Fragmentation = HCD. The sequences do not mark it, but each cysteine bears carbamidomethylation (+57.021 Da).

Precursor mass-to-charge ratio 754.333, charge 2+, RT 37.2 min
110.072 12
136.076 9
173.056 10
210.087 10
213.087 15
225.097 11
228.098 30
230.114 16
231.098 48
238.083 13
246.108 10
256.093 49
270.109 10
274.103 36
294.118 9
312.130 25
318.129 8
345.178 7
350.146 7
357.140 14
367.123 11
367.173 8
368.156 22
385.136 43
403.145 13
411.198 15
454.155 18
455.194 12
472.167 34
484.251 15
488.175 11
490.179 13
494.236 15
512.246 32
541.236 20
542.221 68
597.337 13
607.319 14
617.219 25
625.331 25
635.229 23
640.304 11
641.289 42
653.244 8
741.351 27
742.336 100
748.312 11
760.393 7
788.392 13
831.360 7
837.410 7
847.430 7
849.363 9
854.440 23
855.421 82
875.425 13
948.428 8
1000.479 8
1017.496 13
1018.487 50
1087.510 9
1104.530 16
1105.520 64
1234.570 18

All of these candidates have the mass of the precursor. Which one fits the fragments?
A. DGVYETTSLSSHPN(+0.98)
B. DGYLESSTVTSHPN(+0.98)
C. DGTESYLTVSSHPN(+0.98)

Option: C; peptide: DGTESYLTVSSHPN(+0.98).

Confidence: 0.99
Annotated peaks: [(742.34, "y7"), (855.42, "y8"), (542.22, "y5"), (1105.52, "y10"), (1018.49, "y9"), (256.09, "b3-H2O"), (231.10, "y2"), (385.14, "b4-H2O"), (641.29, "y6"), (274.10, "b3"), (472.17, "b5-H2O"), (312.13, "internal-SSH"), (635.23, "b6-H2O"), (368.16, "y3"), (1234.57, "y11"), (213.09, "y2-H2O"), (411.20, "internal-VSSH"), (403.15, "b4"), (490.18, "b5"), (110.07, "H immonium"), (455.19, "y4"), (748.31, "b7-H2O"), (225.10, "internal-SH"), (246.11, "a3"), (173.06, "b2"), (849.36, "b8-H2O"), (294.12, "internal-SSH-H2O"), (136.08, "Y immonium"), (1087.51, "y10-H2O"), (653.24, "b6"), (1000.48, "y9-H2O"), (948.43, "b9-H2O"), (318.13, "internal-TES"), (837.41, "y8-H2O"), (350.15, "y3-H2O")]